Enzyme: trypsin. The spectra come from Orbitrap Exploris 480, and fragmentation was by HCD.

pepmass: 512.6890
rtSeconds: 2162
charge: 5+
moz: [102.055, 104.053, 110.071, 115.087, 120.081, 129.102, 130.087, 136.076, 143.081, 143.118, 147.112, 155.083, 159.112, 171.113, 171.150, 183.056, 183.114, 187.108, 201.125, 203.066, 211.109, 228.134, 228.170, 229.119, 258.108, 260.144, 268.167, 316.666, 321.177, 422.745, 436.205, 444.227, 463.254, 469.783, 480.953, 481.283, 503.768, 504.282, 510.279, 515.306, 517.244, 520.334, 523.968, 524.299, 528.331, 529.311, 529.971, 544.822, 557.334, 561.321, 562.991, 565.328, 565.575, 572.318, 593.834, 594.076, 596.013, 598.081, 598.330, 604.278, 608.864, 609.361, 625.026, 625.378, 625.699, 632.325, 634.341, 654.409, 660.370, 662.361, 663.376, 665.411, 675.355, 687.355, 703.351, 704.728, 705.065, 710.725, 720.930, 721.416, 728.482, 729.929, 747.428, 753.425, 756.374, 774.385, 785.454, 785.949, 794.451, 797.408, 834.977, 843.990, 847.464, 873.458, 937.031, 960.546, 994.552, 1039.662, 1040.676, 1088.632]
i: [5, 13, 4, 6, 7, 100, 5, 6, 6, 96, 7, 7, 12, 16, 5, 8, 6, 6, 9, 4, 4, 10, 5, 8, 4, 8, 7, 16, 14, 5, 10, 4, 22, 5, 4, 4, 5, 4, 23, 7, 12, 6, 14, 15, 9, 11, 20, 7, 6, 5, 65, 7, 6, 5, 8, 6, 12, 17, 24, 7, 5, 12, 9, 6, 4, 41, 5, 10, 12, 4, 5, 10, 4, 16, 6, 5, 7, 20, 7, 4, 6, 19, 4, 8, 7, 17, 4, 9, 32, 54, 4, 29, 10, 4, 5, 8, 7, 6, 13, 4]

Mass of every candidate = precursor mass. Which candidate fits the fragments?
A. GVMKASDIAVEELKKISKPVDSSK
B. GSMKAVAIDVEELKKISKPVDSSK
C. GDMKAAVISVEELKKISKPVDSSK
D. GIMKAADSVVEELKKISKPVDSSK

GIMKAADSVVEELKKISKPVDSSK, listed as D. Matched b and y ions stand at 17 for A, 17 for B, 17 for C and 28 for D.

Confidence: secure
Peak identities: 129.102 (y1-H2O); 143.118 (a2); 562.991 (y15(3+)); 632.325 (y6); 794.451 (y14(2+)); 843.990 (y15(2+)); 710.725 (y20(3+)); 529.971 (y14(3+)); 729.929 (y13(2+)); 774.385 (b8); 687.355 (b7); 171.113 (b2); 316.666 (y6(2+)); 321.177 (y3); 104.053 (immonium M); 159.112 (int. SV-CO); 596.013 (y16(3+)); 847.464 (y8); 665.411 (y12(2+)); 436.205 (y4); 201.125 (int. IS); 625.026 (y17(3+)); 785.949 (y14-NH3(2+)); 260.144 (int. MK); 229.119 (int. VE); 753.425 (y21(3+)); 960.546 (y9); 994.552 (y18(2+)); 756.374 (b8-H2O); 544.822 (y10(2+)); 720.930 (y13-H2O(2+)); 147.112 (y1); 143.081 (int. AA); 115.087 (int. AA-CO); 187.108 (int. SV); 183.114 (int. IS-H2O); 572.318 (b6); 663.376 (y18(3+)); 937.031 (y17(2+)); 608.864 (y11(2+)); 102.055 (immonium E); 130.087 (y1-NH3); 834.977 (y15-H2O(2+)); 785.454 (y14-H2O(2+)); 211.109 (int. VE-H2O); 721.416 (y13-NH3(2+)); 873.458 (b9); 203.066 (int. DS); 258.108 (int. AAD); 1088.632 (y10)